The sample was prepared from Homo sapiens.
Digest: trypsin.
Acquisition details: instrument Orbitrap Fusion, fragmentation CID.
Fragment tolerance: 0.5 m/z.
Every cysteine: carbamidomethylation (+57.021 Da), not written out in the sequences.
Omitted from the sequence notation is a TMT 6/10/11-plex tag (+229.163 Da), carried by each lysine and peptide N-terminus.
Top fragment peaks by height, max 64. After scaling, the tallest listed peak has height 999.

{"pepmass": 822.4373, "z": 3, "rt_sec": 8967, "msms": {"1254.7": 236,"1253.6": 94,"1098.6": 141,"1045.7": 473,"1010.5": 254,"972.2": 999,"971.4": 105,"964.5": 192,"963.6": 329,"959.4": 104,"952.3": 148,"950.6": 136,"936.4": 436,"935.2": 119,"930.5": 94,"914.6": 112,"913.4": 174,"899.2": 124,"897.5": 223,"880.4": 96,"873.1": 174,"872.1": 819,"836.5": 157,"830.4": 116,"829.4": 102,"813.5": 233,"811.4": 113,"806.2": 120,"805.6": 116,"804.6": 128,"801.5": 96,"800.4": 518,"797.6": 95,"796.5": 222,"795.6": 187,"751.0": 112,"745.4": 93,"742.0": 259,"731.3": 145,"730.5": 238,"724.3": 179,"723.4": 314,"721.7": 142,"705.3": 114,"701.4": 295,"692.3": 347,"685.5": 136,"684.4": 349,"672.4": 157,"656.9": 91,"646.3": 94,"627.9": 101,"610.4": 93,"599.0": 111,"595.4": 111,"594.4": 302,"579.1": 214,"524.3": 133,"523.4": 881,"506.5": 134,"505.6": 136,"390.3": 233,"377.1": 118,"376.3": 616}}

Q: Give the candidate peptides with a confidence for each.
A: NQDNPVIDEIDFLEAFK
Conf.: 0.99

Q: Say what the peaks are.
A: 972.2 b15 2+ | 523.4 y2 | 872.1 b13 2+ | 376.3 y1 | 1045.7 b16 2+ | 936.4 b14 2+ | 684.4 b10 2+ | 723.4 y4 | 594.4 y3 | 701.4 b4 | 742.0 b11 2+ | 1010.5 b7 | 1254.7 b9 | 897.5 b6 | 724.3 y4 iso1 | 836.5 y5 | 1098.6 y7 | 524.3 y2 iso1 | 377.1 y1 iso1 | 595.4 y3 iso1 | 627.9 b9 2+ | 880.4 b6-NH3

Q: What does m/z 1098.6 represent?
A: mz=1098.6; ion=y7; description=the last 7 residues (DFLEAFK), charge 1+